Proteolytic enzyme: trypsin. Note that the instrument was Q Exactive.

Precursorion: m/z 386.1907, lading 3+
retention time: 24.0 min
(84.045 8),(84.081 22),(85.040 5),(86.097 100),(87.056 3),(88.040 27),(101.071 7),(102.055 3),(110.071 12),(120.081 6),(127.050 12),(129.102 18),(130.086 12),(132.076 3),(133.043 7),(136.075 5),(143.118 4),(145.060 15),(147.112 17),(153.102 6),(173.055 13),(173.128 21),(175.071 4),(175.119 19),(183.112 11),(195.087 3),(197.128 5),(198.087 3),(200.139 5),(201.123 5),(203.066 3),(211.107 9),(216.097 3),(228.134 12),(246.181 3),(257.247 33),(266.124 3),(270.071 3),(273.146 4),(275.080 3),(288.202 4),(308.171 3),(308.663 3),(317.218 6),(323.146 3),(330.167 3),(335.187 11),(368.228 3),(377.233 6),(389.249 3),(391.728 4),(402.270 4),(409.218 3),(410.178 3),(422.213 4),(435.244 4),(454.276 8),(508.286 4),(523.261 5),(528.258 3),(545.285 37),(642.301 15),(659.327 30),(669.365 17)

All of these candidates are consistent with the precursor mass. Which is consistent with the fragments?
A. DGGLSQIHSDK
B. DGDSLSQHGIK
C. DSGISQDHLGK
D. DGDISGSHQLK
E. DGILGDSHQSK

B; DGDSLSQHGIK.

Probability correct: 99%
Annotated peaks:
mz,ion
86.097,immonium L/I
88.040,a1
84.081,immonium K-17
129.102,y1-18
669.365,y6
147.112,y1
145.060,a2
173.055,b2
130.086,y1-17
110.071,immonium H
335.187,y6^2
84.045,immonium Q-17
454.276,y4
101.071,immonium Q
317.218,y3
435.244,y8^2
391.728,y7^2
410.178,SQHG internal
308.171,HGI internal
270.071,b3-18
323.146,QHG internal